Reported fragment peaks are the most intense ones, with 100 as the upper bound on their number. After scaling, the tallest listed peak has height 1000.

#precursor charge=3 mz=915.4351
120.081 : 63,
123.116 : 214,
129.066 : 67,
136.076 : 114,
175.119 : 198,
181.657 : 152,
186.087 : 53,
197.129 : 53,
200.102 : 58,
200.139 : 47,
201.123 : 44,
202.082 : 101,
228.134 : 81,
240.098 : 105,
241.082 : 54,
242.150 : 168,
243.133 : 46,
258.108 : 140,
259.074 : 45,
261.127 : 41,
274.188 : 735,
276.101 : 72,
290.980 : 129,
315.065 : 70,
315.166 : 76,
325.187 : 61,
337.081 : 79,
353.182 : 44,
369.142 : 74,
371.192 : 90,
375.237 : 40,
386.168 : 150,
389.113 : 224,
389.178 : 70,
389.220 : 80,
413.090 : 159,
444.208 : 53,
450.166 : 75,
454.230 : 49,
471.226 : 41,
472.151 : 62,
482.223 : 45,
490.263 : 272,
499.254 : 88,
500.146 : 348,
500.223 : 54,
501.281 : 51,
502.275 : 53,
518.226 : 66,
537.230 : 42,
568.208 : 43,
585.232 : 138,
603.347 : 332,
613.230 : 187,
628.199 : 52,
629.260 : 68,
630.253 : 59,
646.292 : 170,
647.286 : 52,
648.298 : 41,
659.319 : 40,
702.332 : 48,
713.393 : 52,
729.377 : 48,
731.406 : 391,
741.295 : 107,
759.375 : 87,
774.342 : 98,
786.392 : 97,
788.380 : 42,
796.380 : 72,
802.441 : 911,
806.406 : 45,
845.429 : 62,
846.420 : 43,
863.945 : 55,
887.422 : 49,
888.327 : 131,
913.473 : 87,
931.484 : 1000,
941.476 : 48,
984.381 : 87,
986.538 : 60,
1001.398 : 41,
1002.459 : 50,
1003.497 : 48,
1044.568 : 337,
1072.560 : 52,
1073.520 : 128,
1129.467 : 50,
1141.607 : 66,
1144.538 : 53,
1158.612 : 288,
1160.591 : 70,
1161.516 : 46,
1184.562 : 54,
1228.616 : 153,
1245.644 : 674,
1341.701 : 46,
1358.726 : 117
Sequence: YC[+47.9847]GQLQM[+15.9949]IQEQISNLEAQITDVR - strong
Molecular formula: C113H186N32O43S2
Calculated mass: 2743.2793 Da
Precursor error: +1.5 ppm
Share of listed intensity explained: 69%
Protein match: Keratin, type I cytoskeletal 9 (KRT9, P35527)
Neutral mass: 2743.283 Da
Residues the ladder does not order: Y1-C2, G3-Q4, I8-Q9, E10-Q11, T20-D21
Fragment matches: y8+ 931.484 | y7+ 802.441 | y2+ 274.188 | y11+ 1245.644 | y6+ 731.406 | b4+ 500.146 | y9+ 1044.568 | y5+ 603.347 | y10+ 1158.612 | y4+ 490.263 | y1+ 175.119 | b5+ 613.230 | int(QL) 242.150 | y11-NH3+ 1228.616 | int(QEQ) 386.168 | int(QE) 258.108 | a5+ 585.232 | b7+ 888.327 | y12+ 1358.726 | immonium Y 136.076 | b6+ 741.295 | int(QE-H2O) 240.098 | int(SN) 202.082 | int(IQE) 371.192 | int(IQEQ) 499.254 | y8-H2O+ 913.473 | b8-NH3+ 984.381 | int(NL) 228.134 | int(C[+47.9847]GQ) 337.081 | int(ISN) 315.166 | int(C[+47.9847]GQL) 450.166 | int(QM[+15.9949]) 276.101 | b2+ 315.065 | int(M[+15.9949]IQE) 518.226 | a4+ 472.151 | int(AQ) 200.102 | int(SNLE) 444.208 | int(GQ) 186.087 | y6-H2O+ 713.393 | b9+ 1129.467 | int(NL-CO) 200.139 | int(LE) 243.133 | y12-NH3+ 1341.701 | int(IS) 201.123 | int(IQE-H2O) 353.182 | int(M[+15.9949]I) 261.127

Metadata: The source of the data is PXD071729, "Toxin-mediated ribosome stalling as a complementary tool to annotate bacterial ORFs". The biological material was derived from Mycobacterium tuberculosis H37Rv. Cleavage enzyme: trypsin. Instrument: Orbitrap Eclipse.